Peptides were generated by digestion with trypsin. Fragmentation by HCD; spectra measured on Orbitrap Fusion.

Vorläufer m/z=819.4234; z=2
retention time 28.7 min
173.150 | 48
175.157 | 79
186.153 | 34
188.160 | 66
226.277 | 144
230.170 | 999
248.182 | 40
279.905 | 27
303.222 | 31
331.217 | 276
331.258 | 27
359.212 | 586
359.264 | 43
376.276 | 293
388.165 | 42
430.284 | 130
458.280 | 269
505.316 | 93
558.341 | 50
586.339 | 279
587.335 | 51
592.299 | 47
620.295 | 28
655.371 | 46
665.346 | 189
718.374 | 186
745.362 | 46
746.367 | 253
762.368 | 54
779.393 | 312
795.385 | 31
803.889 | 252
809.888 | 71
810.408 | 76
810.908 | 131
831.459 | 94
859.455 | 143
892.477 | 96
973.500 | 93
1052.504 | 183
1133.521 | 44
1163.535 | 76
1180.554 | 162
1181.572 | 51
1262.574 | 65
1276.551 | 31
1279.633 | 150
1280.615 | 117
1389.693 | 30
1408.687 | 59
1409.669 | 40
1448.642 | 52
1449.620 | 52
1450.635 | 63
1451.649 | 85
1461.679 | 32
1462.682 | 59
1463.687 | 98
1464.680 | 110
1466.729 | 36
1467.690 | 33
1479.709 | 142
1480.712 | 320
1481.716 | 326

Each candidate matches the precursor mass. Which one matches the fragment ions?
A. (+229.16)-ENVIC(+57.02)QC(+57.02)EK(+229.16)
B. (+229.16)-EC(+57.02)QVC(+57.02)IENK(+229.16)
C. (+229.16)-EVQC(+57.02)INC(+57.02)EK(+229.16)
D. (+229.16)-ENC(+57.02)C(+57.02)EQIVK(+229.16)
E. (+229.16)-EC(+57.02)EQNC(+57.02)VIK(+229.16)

Choose C, (+229.16)-EVQC(+57.02)INC(+57.02)EK(+229.16). In terms of matched b and y ions, the counts are 8 for A, 6 for B, 16 for C, 4 for D and 4 for E.

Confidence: confident
Peaks accounted for: 376.28 is y1 +K(+229.16); 505.32 is y2 +E; 665.35 is y3 +C(+57.02); 779.39 is y4 +N; 892.48 is y5 +I; 1052.50 is y6 +C(+57.02); 1180.55 is y7 +Q; 1279.63 is y8 +V; 359.21 is b1 +(+229.16)-E; 458.28 is b2 +V; 586.34 is b3 +Q; 746.37 is b4 +C(+57.02); 859.46 is b5 +I; 973.50 is b6 +N; 1133.52 is b7 +C(+57.02); 1262.57 is b8 +E; 762.37 is y4-NH3; 1163.54 is y7-NH3; 331.22 is a1; 430.28 is a2; 558.34 is a3; 718.37 is a4; 831.46 is a5; 810.41 is precursor-H2O++; 810.91 is precursor-NH3++; 388.17 is internal VQC(+57.02); 230.17 is cleaved tag